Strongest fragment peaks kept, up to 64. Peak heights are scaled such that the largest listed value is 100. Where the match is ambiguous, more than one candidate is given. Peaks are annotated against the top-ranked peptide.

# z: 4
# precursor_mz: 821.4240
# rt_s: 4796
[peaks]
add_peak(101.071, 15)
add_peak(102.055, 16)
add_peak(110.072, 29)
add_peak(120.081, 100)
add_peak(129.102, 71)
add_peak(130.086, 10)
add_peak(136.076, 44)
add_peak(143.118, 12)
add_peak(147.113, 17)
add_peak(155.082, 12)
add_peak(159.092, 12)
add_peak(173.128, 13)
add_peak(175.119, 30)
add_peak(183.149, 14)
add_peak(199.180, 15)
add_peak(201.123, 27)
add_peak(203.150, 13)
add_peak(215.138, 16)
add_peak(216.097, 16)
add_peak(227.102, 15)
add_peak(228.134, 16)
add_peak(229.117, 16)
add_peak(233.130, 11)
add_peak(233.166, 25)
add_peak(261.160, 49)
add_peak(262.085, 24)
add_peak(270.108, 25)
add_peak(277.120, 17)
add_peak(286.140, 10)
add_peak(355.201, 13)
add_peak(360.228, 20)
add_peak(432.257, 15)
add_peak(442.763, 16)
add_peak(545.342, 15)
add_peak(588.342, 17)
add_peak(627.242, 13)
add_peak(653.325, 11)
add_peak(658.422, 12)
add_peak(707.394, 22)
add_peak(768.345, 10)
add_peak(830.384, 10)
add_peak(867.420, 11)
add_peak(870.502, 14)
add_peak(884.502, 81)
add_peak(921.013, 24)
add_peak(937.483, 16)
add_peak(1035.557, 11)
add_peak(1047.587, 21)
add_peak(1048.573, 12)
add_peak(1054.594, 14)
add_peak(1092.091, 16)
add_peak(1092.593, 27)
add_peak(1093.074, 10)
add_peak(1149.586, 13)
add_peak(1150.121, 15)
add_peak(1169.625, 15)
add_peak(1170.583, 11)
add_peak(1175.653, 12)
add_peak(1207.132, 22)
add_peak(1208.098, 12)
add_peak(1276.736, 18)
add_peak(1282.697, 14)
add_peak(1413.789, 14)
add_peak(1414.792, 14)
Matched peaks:
immonium Y: 136.076
y1: 175.119
immonium H: 110.072
y20^2+i: 1092.593
b3: 270.108
y16^2: 921.013
y22^2: 1207.132
y12^2: 707.394
y9: 1047.587
y11: 1276.736
y10^2: 588.342
y20^2: 1092.091
y8^2: 442.763
immonium E: 102.055
y5: 545.342
y4: 432.257
y12+i: 1414.792
y12: 1413.789
y15^2: 870.502
y19-H2O^2: 1054.594
b6-NH3: 627.242
y21^2: 1149.586
y6: 658.422
internal GDL: 286.140
Assignment: DGPLNM[Oxidation]ILDDGGDLTNLVHTKYPELLSGIR
Assignment confidence: 99%
Other possibilities: none close
Molecular formula: C143H232N38O48S
Monoisotopic mass: 3281.6602 Da
Backbone bonds with an ion: 15 of 29
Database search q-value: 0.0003
Observed mass: 3281.667 Da
Order taken from the database: D1-P3, L4-L8, G11-L14, N16-V18, P23-E24, S27-I29

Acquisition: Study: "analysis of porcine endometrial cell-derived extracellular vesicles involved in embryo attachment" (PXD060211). The specimen is from Sus scrofa domesticus. Experimental condition: strain: primary endometrial cells; material: extracellular vesicles from cell culture medium; medium: DMEM without fetal bovine serum. Cleaved with trypsin. Run on Q Exactive.